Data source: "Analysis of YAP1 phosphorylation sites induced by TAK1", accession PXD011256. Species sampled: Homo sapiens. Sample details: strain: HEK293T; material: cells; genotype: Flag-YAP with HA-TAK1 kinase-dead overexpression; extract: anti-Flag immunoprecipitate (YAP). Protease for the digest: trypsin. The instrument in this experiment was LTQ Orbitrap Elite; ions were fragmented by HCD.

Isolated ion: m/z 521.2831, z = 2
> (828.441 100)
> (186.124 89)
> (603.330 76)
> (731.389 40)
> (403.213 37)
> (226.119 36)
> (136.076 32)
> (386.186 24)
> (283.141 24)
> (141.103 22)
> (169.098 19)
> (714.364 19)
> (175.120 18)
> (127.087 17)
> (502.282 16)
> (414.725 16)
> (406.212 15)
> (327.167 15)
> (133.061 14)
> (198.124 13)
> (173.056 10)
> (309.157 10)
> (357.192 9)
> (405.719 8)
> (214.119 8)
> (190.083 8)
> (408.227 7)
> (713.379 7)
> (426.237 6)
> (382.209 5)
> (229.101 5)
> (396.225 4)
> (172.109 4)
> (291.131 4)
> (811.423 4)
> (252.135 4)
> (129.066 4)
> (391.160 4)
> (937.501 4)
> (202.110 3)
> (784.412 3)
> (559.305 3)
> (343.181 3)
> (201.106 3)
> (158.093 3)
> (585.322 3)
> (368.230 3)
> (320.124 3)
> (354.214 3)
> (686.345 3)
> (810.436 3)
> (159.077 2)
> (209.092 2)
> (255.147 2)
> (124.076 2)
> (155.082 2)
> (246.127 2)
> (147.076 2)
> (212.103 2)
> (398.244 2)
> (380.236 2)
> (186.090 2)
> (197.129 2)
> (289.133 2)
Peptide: NVPQTVPMR, secure
Precursor mass error: +7.6 ppm
Explained intensity: 71%
Bond coverage: 6 of 8
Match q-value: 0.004
Species: Homo sapiens
Observed mass: 1040.552 Da
Order not shown by the fragments: N1-V2, P7-M8
Peak assignments:
* 828.441 = y(7)
* 186.124 = a(2)
* 603.330 = y(5)
* 731.389 = y(6)
* 403.213 = y(3)
* 226.119 = int PQ
* 386.186 = y(3)-NH3
* 714.364 = y(6)-NH3
* 175.120 = y(1)
* 502.282 = y(4)
* 414.725 = y(7)²⁺
* 406.212 = y(7)-NH3²⁺
* 327.167 = int PQT
* 198.124 = int PQ-CO
* 309.157 = int PQT-H2O
* 357.192 = y(6)-H2O²⁺
* 405.719 = y(7)-H2O²⁺
* 214.119 = b(2)
* 713.379 = y(6)-H2O
* 426.237 = int VPQT
* 229.101 = int PM
* 811.423 = y(7)-NH3
* 201.106 = int PM-CO
* 158.093 = y(1)-NH3
* 585.322 = y(5)-H2O
* 810.436 = y(7)-H2O
* 197.129 = int VP
* 289.133 = y(2)-NH3